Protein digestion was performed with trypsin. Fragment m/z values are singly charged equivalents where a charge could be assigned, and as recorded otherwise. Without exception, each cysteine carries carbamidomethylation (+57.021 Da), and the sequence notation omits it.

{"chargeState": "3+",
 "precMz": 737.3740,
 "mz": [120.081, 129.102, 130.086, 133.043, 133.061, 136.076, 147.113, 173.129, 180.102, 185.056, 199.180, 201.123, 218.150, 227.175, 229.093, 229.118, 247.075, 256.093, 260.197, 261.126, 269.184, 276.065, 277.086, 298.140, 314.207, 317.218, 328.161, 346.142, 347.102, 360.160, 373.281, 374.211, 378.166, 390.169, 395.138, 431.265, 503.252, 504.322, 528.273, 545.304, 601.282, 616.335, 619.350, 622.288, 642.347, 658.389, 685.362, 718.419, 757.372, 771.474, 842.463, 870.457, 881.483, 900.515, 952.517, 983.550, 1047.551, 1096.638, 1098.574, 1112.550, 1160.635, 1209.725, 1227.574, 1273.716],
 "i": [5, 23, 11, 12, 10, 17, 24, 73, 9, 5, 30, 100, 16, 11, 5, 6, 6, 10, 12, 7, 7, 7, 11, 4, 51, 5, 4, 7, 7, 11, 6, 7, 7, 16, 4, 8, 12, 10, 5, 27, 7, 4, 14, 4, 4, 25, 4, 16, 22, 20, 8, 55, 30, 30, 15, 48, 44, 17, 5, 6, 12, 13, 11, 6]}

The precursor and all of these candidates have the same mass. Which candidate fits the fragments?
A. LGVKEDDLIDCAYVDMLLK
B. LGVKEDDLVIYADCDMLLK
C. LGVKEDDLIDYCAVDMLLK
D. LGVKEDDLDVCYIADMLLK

Choice A, LGVKEDDLIDCAYVDMLLK. Matched b and y ions: 15 for A, 8 for B, 13 for C and 8 for D.

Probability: 0.99
Fragment annotation: 147.113 is y1 | 260.197 is y2 | 373.281 is y3 | 504.322 is y4 | 619.350 is y5 | 718.419 is y6 | 881.483 is y7 | 952.517 is y8 | 1112.550 is y9 | 1227.574 is y10 | 642.347 is b6 | 757.372 is b7 | 870.457 is b8 | 983.550 is b9 | 1098.574 is b10 | 129.102 is y1-H2O | 130.086 is y1-NH3 | 842.463 is a8 | 346.142 is VDM internal | 347.102 is DCA internal | 360.160 is DML internal | 378.166 is YVD internal | 395.138 is CAY internal | 133.043 is Imm-C(cam) | 136.076 is Imm-Y